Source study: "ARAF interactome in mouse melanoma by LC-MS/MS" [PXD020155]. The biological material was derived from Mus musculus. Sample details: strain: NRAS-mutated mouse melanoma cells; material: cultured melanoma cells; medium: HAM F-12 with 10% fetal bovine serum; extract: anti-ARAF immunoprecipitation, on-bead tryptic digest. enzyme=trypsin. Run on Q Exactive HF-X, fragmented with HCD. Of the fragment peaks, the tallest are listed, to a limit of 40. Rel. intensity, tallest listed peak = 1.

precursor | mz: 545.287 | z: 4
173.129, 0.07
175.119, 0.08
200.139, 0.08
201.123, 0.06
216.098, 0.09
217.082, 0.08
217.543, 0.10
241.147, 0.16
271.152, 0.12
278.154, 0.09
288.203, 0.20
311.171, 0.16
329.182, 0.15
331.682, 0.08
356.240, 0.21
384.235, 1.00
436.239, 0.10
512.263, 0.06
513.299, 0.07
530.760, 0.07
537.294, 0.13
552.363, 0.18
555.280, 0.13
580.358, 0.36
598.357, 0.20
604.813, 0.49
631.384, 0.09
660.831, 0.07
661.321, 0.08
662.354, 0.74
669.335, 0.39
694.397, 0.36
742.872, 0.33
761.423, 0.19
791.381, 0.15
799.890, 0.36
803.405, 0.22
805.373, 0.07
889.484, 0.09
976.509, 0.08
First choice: RNLPVNFEVARESGPPHMK
How sure: 0.99
Chemical formula: C95H152N30O27S
Calculated monoisotopic mass: 2177.1164 Da
Bond coverage: 10 of 18
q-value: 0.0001
Protein: Double-stranded RNA-binding protein Staufen homolog 1 (Stau1, Q9Z108)
Stretches of unproven order: R1-N2, A10-P15, P16-H17, M18-K19
Ions assigned:
384.235	b3
604.813	y11(2+)
669.335	y12(2+)
580.358	b5
694.397	b6
799.890	y14(2+)
742.872	y13(2+)
356.240	a3
552.363	a5
311.171	PVN internal
241.147	b4(2+)
791.381	y14-17(2+)
555.280	y10(2+)
271.152	b2
278.154	y2
217.082	ES internal
512.263	y4